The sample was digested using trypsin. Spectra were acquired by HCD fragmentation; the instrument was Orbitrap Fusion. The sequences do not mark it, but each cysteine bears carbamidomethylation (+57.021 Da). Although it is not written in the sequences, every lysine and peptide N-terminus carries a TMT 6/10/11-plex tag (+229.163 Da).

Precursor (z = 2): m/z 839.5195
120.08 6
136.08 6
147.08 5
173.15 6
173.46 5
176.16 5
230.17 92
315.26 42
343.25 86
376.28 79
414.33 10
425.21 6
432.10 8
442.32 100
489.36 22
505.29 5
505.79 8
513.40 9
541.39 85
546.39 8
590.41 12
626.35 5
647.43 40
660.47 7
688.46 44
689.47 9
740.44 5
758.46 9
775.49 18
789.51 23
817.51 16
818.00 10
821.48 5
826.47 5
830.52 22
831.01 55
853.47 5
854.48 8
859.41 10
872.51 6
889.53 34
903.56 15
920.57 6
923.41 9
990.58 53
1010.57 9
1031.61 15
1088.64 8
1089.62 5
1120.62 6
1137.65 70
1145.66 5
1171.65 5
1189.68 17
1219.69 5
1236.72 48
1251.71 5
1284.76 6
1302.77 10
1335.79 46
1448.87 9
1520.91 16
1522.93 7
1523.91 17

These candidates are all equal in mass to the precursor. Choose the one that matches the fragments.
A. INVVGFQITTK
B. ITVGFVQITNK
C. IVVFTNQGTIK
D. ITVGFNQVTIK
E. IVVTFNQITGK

Result: C, IVVFTNQGTIK. b and y ion matches: 4 for A, 4 for B, 20 for C, 9 for D and 14 for E.

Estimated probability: 99%
Fragment ions:
442.32,b2
230.17,tag ion
343.25,b1
541.39,b3
376.28,y1
1137.65,y8
831.01,precursor-17^2
990.58,y7
1236.72,y9
1335.79,y10
688.46,b4
315.26,a1
647.43,y4
889.53,y6
789.51,b5
489.36,y2
830.52,precursor-18^2
775.49,y5
1189.68,b9
1031.61,b7
903.56,b6
590.41,y3
1302.77,b10
414.33,a2
513.40,a3
758.46,y5-17
1088.64,b8
660.47,a4
872.51,y6-17
1284.76,b10-18
1120.62,y8-17
120.08,Imm-F
1219.69,y9-17